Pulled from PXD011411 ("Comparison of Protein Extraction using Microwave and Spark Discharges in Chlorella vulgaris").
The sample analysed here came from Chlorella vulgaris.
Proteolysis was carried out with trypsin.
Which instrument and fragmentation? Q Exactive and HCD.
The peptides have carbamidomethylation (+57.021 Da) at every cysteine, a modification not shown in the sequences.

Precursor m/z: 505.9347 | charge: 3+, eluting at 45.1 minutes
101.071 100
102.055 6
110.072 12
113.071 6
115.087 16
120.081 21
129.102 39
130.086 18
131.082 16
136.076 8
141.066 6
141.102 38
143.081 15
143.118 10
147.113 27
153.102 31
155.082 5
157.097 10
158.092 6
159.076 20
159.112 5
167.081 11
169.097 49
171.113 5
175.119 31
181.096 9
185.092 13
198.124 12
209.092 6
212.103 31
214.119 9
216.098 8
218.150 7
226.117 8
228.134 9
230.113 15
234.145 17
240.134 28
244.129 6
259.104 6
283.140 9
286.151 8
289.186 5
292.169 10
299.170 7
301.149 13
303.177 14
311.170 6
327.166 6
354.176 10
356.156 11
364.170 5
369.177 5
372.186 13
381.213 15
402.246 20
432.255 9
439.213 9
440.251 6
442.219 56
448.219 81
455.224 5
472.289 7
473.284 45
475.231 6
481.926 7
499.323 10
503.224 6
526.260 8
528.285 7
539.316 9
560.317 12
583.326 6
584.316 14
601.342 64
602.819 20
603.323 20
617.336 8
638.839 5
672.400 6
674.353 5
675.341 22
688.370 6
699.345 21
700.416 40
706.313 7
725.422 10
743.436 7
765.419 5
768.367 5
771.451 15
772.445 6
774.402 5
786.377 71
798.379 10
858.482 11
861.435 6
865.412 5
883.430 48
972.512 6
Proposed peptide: ASAAAATNSAVQAVQR
Match confidence: 99%
Elemental formula: C61H106N22O23 | Precursor error: +1.4 ppm | Bond coverage: 13 of 15 | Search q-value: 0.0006 | Protein: Uncharacterized protein (D9Q98_008985, A0A9D4TGZ0) | Protein's organism: Chlorella vulgaris | Observed mass: 1514.782 Da
Fragment ions: y_1 +R 175.119 | y_2 +Q 303.177 | y_3 +V 402.246 | y_4 +A 473.284 | y_5 +Q 601.342 | y_6 +V 700.416 | y_7 +A 771.451 | y_8 +S 858.482 | y_9 +N 972.512 | b_2 +AS 159.076 | b_3 +A 230.113 | b_4 +A 301.149 | b_5 +A 372.186 | y_1-NH3 158.092 | y_2-NH3 286.151 | y_5-NH3 584.316 | y_10-H2O^2+ 528.285 | b_2-H2O 141.066 | b_3-H2O 212.103 | b_4-H2O 283.140 | b_5-H2O 354.176 | b_7-H2O 526.260 | b_10-H2O 798.379 | a_2 131.082 | int. AAA 214.119 | int. AAT-H2O 226.117 | int. AAT 244.129 | int. AVQ 299.170 | imm(Q) 101.071